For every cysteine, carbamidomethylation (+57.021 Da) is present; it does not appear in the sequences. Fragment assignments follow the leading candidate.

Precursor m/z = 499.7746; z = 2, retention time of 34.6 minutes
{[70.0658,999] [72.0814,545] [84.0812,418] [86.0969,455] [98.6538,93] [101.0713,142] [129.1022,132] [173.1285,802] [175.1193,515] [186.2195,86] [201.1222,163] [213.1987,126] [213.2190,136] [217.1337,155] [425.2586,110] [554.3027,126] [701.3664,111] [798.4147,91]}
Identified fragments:
* 70.07 = Imm-P
* 72.08 = Imm-V
* 86.10 = Imm-L/I
* 173.13 = a2
* 175.12 = y1
* 201.12 = b2
* 425.26 = y3
* 554.30 = y4
* 701.37 = y5
* 798.41 = y6
Possible sequences:
  TVPFEHIR: 99%
Chemical formula: C46H71N13O12
Theoretical neutral mass: 997.5345 Da
Explained intensity: 75%
Cleavages seen: 5 of 7
Precursor neutral mass: 997.535 Da

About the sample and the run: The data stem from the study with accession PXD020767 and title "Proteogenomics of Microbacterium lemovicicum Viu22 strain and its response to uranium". Taxonomy: Microbacterium sp. LEw-1055. Sample details: strain: Viu22. The enzyme used for digestion was trypsin. Note that the instrument was Q Exactive HF.